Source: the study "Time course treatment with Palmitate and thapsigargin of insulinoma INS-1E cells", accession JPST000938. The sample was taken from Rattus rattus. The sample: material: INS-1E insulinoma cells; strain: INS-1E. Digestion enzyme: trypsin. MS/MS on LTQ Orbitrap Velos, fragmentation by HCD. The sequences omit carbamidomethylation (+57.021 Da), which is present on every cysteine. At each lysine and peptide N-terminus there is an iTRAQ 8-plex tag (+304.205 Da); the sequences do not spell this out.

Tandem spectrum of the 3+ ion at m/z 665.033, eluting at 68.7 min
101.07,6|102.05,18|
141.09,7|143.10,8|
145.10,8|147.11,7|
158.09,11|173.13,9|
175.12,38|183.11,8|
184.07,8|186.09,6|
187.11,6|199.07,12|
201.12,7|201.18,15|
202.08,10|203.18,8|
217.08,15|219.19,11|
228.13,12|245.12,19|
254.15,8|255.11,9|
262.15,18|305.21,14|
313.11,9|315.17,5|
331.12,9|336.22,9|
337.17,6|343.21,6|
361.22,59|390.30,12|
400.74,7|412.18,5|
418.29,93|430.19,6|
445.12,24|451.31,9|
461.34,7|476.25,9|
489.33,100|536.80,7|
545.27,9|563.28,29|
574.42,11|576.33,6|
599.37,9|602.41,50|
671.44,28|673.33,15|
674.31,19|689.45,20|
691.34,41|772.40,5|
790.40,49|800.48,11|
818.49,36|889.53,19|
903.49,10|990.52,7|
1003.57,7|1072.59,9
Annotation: b2 (489.33) | b1 (418.29) | y3 (361.22) | b3 (602.41) | y7 (790.40) | y6 (691.34) | y1 (175.12) | b5 (818.49) | y5 (563.28) | b4-H2O (671.44) | b4 (689.45) | y6-NH3 (674.31) | y2-NH3 (245.12) | b6 (889.53) | imm. E (102.05) | y2 (262.15) | y6-H2O (673.33) | int SE (217.08) | intact tag (305.21) | a1 (390.30) | int VQ (228.13) | int SE-H2O (199.07) | y1-NH3 (158.09) | a3 (574.42) | b5-H2O (800.48) | y8 (903.49) | int NS (202.08) | y4 (476.25) | b8-H2O (1072.59) | y5-H2O (545.27) | int QSD (331.12) | int LS-CO (173.13) | int QSD-H2O (313.11) | int NS-H2O (184.07) | int LS-H2O (183.11) | b7 (1003.57) | a2 (461.34) | y9 (990.52) | int LS (201.12) | int VQSD (430.19) | int AN (186.09) | y6-H2O^2 (337.17) | y3-H2O (343.21) | imm. Q (101.07) | int VS (187.11) | int NSL (315.17) | y7-H2O (772.40)
Putative peptide: LALSEANSLVQSDVSR (99%)
Molecular formula: C77[13C]7H145N24[15N]O30; Calculated monoisotopic mass: 1992.0794 Da; Matched intensity: 85%; Backbone bonds with an ion: 15 of 15; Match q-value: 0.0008; Protein: Uncharacterized protein RGD1309188_predicted (Timm29, A6JNT6); Protein positions: 252-267; Neutral mass: 1992.077 Da; Residues whose order the peaks leave open: none